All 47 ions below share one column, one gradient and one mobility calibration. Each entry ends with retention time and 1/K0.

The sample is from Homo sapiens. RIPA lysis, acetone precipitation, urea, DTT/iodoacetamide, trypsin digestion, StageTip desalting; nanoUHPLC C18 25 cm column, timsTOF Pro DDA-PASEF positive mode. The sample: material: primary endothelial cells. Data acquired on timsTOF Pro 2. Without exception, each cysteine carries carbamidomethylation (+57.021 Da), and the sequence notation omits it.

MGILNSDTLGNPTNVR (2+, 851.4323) RT 37.1 min; 1/K0 = 1.097
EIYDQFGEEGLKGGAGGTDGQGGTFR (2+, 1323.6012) RT 31.5 min; 1/K0 = 1.305
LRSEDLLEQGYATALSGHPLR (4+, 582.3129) RT 43.6 min; 1/K0 = 0.882
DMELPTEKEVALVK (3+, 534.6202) RT 36.0 min; 1/K0 = 0.809
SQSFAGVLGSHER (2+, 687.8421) RT 20.4 min; 1/K0 = 1.044
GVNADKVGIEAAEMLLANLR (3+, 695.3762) RT 61.4 min; 1/K0 = 0.992
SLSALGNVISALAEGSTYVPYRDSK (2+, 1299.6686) RT 60.8 min; 1/K0 = 1.477
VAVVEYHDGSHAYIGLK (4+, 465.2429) RT 25.4 min; 1/K0 = 0.815
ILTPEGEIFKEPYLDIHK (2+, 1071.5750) RT 45.4 min; 1/K0 = 1.235
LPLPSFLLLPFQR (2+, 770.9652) RT 63.8 min; 1/K0 = 1.028
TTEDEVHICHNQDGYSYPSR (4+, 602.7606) RT 15.4 min; 1/K0 = 0.927
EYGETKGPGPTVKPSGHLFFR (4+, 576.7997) RT 25.6 min; 1/K0 = 0.868
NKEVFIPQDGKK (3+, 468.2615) RT 10.7 min; 1/K0 = 0.792
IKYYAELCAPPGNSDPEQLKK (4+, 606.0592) RT 25.1 min; 1/K0 = 0.902
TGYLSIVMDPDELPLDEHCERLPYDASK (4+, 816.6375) RT 53.8 min; 1/K0 = 1.011
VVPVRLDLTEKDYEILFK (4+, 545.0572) RT 52.8 min; 1/K0 = 0.785
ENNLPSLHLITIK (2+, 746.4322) RT 44.4 min; 1/K0 = 1.031
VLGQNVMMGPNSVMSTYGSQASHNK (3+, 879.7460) RT 37.6 min; 1/K0 = 1.120
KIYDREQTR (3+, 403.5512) RT 5.9 min; 1/K0 = 0.737
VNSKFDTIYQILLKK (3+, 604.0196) RT 48.3 min; 1/K0 = 0.877
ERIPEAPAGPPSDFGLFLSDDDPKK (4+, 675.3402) RT 47.3 min; 1/K0 = 0.957
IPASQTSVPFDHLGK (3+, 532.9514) RT 27.5 min; 1/K0 = 0.816
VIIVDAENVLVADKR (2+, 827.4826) RT 40.4 min; 1/K0 = 1.139
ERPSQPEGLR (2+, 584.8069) RT 8.2 min; 1/K0 = 0.893
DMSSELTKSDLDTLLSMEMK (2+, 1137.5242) RT 57.2 min; 1/K0 = 1.262
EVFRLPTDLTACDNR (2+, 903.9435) RT 38.9 min; 1/K0 = 1.121
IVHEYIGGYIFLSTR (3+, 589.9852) RT 46.4 min; 1/K0 = 0.829
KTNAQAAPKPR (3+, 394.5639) RT 5.2 min; 1/K0 = 0.758
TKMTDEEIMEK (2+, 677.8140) RT 13.1 min; 1/K0 = 0.979
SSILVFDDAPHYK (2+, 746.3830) RT 34.8 min; 1/K0 = 1.079
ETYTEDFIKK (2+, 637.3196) RT 18.8 min; 1/K0 = 0.961
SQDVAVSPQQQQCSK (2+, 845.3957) RT 9.1 min; 1/K0 = 1.078
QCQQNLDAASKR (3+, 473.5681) RT 6.6 min; 1/K0 = 0.793
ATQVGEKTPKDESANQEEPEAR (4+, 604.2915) RT 7.7 min; 1/K0 = 0.929
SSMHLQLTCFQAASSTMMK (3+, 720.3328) RT 42.6 min; 1/K0 = 0.909
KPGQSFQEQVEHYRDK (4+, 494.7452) RT 13.3 min; 1/K0 = 0.757
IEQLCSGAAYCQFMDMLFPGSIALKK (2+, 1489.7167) RT 61.7 min; 1/K0 = 1.505
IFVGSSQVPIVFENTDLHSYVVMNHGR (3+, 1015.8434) RT 52.7 min; 1/K0 = 1.206
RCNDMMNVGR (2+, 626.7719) RT 10.6 min; 1/K0 = 0.927
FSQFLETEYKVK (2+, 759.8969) RT 29.1 min; 1/K0 = 1.101
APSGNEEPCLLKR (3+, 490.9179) RT 15.3 min; 1/K0 = 0.783
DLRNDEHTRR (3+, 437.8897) RT 5.4 min; 1/K0 = 0.764
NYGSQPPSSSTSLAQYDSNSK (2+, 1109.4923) RT 18.1 min; 1/K0 = 1.194
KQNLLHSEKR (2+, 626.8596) RT 5.7 min; 1/K0 = 0.946
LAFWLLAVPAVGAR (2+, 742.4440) RT 62.5 min; 1/K0 = 1.067
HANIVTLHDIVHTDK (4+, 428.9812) RT 22.6 min; 1/K0 = 0.758
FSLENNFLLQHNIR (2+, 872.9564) RT 45.9 min; 1/K0 = 1.151